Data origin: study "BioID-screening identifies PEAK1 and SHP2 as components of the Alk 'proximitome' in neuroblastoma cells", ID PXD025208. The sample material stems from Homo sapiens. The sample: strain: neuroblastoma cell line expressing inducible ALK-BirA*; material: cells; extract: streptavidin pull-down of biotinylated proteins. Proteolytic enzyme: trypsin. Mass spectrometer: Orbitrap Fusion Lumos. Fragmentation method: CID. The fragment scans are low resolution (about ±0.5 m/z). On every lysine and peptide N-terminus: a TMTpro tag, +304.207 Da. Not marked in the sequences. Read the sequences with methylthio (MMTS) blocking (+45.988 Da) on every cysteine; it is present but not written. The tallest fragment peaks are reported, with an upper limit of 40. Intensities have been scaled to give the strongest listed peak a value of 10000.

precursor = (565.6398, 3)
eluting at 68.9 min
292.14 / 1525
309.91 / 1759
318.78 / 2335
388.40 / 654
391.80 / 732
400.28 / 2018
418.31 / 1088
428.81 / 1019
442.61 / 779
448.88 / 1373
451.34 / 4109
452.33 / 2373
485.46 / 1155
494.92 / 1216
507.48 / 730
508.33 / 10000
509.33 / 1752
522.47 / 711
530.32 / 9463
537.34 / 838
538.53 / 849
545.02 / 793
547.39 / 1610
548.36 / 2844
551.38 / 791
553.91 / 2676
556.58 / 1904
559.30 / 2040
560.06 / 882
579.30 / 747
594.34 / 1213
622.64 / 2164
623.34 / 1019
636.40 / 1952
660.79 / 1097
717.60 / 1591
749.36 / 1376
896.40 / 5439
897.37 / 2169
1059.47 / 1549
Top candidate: WEEFYQGK (99%)
Modified residues: only the fixed ones
Theoretical neutral mass: 1693.8961 Da
Mass error: +0.9 ppm
Bonds covered: 6 of 7
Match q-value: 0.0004
Protein: Bromodomain adjacent to zinc finger domain protein 2A (BAZ2A, Q9UIF9)
Residues: 1894-1901
Residues the ladder does not order: W1-E2
Peak assignments:
292.14 / 1525 = unknown
309.91 / 1759 = unknown
318.78 / 2335 = y3++
388.40 / 654 = unknown
391.80 / 732 = unknown
400.28 / 2018 = y4++
418.31 / 1088 = unknown
428.81 / 1019 = unknown
442.61 / 779 = unknown
448.88 / 1373 = b4++
451.34 / 4109 = y1
452.33 / 2373 = unknown
485.46 / 1155 = unknown
494.92 / 1216 = unknown
507.48 / 730 = unknown
508.33 / 10000 = y2
509.33 / 1752 = y2 isotope
522.47 / 711 = unknown
530.32 / 9463 = b5++
537.34 / 838 = unknown
538.53 / 849 = y6++
545.02 / 793 = unknown
547.39 / 1610 = unknown
548.36 / 2844 = unknown
551.38 / 791 = unknown
553.91 / 2676 = unknown
556.58 / 1904 = unknown
559.30 / 2040 = unknown
560.06 / 882 = unknown
579.30 / 747 = unknown
594.34 / 1213 = unknown
622.64 / 2164 = b7++
623.34 / 1019 = unknown
636.40 / 1952 = y3
660.79 / 1097 = unknown
717.60 / 1591 = unknown
749.36 / 1376 = b3
896.40 / 5439 = b4
897.37 / 2169 = b4 isotope
1059.47 / 1549 = b5